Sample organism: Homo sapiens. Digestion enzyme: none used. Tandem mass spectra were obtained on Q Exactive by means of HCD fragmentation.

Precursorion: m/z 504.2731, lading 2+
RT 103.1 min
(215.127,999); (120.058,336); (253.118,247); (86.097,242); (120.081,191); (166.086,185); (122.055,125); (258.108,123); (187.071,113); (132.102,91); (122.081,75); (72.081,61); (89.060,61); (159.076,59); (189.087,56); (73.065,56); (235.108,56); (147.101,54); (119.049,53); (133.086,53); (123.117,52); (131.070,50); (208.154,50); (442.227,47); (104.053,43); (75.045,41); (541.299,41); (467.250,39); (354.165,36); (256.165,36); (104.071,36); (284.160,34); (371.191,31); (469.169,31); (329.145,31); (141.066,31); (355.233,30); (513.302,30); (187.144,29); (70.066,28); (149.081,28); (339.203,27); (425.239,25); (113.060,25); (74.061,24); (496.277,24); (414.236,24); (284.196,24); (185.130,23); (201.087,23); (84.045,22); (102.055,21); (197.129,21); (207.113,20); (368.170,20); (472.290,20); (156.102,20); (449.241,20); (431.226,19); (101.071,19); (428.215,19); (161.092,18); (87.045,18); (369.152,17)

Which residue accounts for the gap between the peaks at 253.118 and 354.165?
The spacing of 101.047 matches threonine (T), whose residue mass is 101.048.

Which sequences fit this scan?
GEALAVLTSF (confidence 0.99)

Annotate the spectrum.
immonium V = 72.081, immonium T = 74.061, immonium E-18 = 84.045, immonium L/I = 86.097, immonium E = 102.055, immonium F = 120.081, a2 = 159.076, y1 = 166.086, b2 = 187.071, y2-18 = 235.108, y2 = 253.118, ALA internal = 256.165, b3 = 258.108, LAV internal = 284.196, y3 = 354.165, ALAV internal = 355.233, b4 = 371.191, a5 = 414.236, b5 = 442.227, y4-18 = 449.241, y4 = 467.250, a6 = 513.302, b6 = 541.299